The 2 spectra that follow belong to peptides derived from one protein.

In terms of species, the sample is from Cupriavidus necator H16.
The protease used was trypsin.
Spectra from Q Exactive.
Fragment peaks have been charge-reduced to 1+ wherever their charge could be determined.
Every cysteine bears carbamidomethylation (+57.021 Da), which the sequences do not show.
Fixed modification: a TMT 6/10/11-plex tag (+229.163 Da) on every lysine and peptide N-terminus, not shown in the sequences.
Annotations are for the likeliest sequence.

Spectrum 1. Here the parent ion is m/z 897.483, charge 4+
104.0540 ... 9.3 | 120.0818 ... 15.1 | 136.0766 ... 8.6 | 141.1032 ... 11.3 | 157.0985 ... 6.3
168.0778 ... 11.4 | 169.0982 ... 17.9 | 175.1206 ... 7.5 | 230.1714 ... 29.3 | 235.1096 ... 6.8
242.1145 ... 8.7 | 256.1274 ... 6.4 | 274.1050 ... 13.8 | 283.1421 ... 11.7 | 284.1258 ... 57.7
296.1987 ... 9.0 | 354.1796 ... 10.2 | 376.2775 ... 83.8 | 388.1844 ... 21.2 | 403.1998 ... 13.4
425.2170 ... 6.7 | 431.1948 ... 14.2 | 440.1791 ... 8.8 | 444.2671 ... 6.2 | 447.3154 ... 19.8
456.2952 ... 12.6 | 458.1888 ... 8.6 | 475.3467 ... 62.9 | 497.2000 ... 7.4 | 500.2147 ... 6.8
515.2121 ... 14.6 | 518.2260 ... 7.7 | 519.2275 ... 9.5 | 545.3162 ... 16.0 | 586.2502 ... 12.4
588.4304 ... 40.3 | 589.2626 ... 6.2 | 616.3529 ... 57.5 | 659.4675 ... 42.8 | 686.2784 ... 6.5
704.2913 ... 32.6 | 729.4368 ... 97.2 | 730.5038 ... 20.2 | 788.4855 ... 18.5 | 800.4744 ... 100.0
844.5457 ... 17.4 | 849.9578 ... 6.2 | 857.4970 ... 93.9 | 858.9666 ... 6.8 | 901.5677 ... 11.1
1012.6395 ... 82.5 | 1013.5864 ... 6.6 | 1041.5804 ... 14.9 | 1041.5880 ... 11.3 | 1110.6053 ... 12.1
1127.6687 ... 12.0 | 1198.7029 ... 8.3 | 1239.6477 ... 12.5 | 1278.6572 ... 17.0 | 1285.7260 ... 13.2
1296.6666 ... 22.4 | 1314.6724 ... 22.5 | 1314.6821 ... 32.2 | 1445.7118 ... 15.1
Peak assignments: y1 +K = 376.2775, y2 +V = 475.3467, y3 +L = 588.4304, y4 +A = 659.4675, y5 +A = 730.5038, y6 +N = 844.5457, y8 +PA = 1012.6395, y9 +D = 1127.6687, y10 +A = 1198.7029, y11 +S = 1285.7260, b2 +DV = 444.2671, b3 +T = 545.3162, b4 +A = 616.3529, b5 +I = 729.4368, b6 +A = 800.4744, b7 +G = 857.4970, b9 +PS = 1041.5804, b12 +SEG = 1314.6724, b13 +M = 1445.7118, y15-NH3 2+ = 849.9578, b10-H2O = 1110.6053, b11-H2O = 1239.6477, b12-H2O = 1296.6666, a9 = 1013.5864, internal-PA-CO = 141.1032, internal-PA = 169.0982, internal-FS = 235.1096, internal-GPS = 242.1145, internal-SEG = 274.1050, internal-PAN = 283.1421, internal-PAD = 284.1258, internal-PANA = 354.1796, internal-PANAA = 425.2170, internal-EGML = 431.1948, internal-PSSEG = 458.1888, internal-PADFS = 518.2260, internal-PADFSA = 589.2626, immonium M = 104.0540, immonium F = 120.0818, cleaved tag = 230.1714
Suggested sequence: DVTAIAGPSSEGMLVTLPADFSADPANAALVK (prob. 99%)

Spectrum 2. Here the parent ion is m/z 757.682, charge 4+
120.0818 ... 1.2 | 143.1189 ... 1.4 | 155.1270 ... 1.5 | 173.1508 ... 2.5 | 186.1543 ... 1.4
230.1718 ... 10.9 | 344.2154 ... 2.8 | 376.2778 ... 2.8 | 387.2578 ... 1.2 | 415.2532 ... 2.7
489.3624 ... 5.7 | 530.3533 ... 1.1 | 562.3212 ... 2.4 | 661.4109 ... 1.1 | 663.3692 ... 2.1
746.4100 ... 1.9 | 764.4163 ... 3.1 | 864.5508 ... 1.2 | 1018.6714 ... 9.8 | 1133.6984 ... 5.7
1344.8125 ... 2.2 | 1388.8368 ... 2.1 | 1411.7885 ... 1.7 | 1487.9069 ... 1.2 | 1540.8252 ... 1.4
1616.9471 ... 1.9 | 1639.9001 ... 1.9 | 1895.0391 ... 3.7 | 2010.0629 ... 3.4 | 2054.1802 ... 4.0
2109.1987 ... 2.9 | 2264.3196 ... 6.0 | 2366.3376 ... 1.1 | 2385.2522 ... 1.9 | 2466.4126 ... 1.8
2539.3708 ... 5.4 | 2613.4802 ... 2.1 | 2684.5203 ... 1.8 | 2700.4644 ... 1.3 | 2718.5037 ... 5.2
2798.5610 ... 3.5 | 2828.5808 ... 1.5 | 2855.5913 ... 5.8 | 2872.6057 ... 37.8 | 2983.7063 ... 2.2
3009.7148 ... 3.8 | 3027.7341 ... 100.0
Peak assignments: y1 +K = 376.2778, y2 +L = 489.3624, y4 +GD = 661.4109, y5 +K = 1018.6714, y6 +D = 1133.6984, y8 +YD = 1411.7885, y9 +E = 1540.8252, y10 +V = 1639.9001, y12 +GK = 2054.1802, y14 +PI = 2264.3196, y16 +TT = 2466.4126, y17 +F = 2613.4802, y18 +A = 2684.5203, b1 +N = 344.2154, b2 +A = 415.2532, b3 +F = 562.3212, b4 +T = 663.3692, b5 +T = 764.4163, b9 = 1388.8368, b10 +V = 1487.9069, b11 +E = 1616.9471, b13 +YD = 1895.0391, b14 +D = 2010.0629, b17 +KGD = 2539.3708, b5-H2O = 746.4100, a2 = 387.2578, precursor = 3027.7341, immonium F = 120.0818, cleaved tag = 230.1718
Suggested sequence: NAFTTPIGKVEYDDKGDLK (prob. 99%)

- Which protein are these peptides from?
  ABC-type transporter, periplasmic component: HAAT family (livK1, Q0K8G3).

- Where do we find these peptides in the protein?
  DVTAIAGPSSEGMLVTLPADFSADPANAALVK (257-288), NAFTTPIGKVEYDDKGDLK (334-352).

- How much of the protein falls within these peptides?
  Of the 371 residues in the protein, the peptides cover 51, or 14%.